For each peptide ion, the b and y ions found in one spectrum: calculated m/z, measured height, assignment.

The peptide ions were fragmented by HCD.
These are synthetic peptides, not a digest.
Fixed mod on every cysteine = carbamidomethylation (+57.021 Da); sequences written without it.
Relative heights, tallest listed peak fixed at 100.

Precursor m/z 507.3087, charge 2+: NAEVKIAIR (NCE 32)
175.119 | 29 y1
186.087 | 100 b2
288.203 | 9 y2
300.713 | 10 y5^2
315.130 | 82 b3
350.247 | 18 y6^2
359.240 | 46 y3
414.198 | 13 b4
414.769 | 25 y7^2
450.287 | 60 y8^2
472.324 | 83 y4
542.293 | 1 b5
600.419 | 94 y5
655.377 | 4 b6
699.488 | 76 y6
726.414 | 3 b7
828.530 | 52 y7
839.499 | 1 b8
899.567 | 5 y8

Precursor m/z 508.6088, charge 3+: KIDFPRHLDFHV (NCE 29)
118.086 | 32 y1
242.186 | 9 b2
255.145 | 26 y2
357.213 | 13 b3
379.221 | 10 b6^2
402.214 | 44 y3
447.751 | 3 b7^2
504.282 | 6 b4
504.293 | 6 b8^2
510.772 | 13 y8^2
517.241 | 4 y4
561.806 | 60 b9^2
584.307 | 52 y9^2
630.325 | 3 y5
635.341 | 43 b10^2
641.820 | 98 y10^2
698.362 | 100 y11^2
703.870 | 22 b11^2
757.436 | 2 b6

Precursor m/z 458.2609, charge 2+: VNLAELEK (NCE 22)
147.113 | 6 y1
214.119 | 77 b2
276.155 | 4 y2
327.203 | 15 b3
351.705 | 4 y6^2
389.239 | 7 y3
398.240 | 2 b4
408.727 | 5 y7^2
518.282 | 29 y4
527.282 | 1 b5
589.319 | 60 y5
640.366 | 1 b6
702.403 | 100 y6
769.409 | 1 b7
816.446 | 54 y7